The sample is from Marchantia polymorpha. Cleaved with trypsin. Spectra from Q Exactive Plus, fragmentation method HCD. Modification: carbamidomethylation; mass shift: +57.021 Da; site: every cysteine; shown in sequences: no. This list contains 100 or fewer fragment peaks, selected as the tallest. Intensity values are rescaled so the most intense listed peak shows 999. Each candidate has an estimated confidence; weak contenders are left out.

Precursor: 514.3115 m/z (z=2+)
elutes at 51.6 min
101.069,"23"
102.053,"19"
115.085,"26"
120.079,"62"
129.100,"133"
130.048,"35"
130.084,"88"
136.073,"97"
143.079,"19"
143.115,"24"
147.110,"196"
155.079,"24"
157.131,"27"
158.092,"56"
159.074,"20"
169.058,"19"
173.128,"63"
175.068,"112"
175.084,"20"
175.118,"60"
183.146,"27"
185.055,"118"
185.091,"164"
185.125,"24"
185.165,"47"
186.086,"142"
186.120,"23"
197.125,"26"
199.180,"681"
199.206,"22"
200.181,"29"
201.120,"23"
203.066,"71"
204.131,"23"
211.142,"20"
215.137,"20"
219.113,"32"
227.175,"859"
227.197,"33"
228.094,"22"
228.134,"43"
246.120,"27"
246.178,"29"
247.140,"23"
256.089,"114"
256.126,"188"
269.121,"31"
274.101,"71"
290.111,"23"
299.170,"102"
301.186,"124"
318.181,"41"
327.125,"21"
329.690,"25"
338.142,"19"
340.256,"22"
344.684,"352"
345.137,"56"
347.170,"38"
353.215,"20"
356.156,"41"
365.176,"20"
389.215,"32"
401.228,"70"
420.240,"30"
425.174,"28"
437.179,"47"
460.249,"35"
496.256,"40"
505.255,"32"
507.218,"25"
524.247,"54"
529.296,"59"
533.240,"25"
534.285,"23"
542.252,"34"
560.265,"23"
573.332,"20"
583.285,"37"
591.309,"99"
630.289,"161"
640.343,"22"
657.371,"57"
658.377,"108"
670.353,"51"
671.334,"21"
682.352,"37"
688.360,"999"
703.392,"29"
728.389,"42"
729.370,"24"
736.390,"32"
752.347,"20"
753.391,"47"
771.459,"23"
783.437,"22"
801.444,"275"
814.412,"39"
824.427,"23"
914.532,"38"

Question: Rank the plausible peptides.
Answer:
1. ILLPGNSSVK (secure)

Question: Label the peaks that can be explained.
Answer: {"130.084": "y1-17", "147.110": "y1", "199.180": "a2", "211.142": "LP internal", "227.175": "b2", "246.178": "y2", "340.256": "b3", "344.684": "y7^2+", "356.156": "PGNS internal", "401.228": "y8^2+", "420.240": "y4", "534.285": "y5", "542.252": "PGNSSV internal", "591.309": "y6", "670.353": "y7-18", "671.334": "y7-17", "688.360": "y7", "783.437": "y8-18", "801.444": "y8", "914.532": "y9"}

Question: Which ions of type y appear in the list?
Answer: y1, y2, y4, y5, y6, y7, y8 and y9.

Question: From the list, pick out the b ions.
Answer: b2 and b3.

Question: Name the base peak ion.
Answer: The peak at m/z 688.360 is the ion y7, which here means the last 7 residues (PGNSSVK), charge 1+.

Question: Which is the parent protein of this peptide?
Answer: Uncharacterized protein (AXG93_496s1340, A0A176VPL2), residues 82 to 91.